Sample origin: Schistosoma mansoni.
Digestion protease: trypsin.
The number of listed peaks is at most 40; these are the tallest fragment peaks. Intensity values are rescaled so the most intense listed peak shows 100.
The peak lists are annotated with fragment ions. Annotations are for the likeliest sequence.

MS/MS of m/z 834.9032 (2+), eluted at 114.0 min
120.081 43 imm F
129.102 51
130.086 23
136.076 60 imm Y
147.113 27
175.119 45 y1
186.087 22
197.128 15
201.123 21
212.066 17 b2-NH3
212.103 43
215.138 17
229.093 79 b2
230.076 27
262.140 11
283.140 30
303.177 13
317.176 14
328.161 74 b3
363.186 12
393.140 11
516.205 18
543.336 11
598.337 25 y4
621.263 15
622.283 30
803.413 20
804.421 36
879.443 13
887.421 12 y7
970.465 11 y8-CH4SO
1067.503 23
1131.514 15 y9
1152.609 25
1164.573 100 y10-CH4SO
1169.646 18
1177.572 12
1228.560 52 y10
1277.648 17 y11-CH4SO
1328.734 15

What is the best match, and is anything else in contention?
* NNVLPPM(+15.99)SSDFYLR (confidence 0.99)

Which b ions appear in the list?
b2 and b3.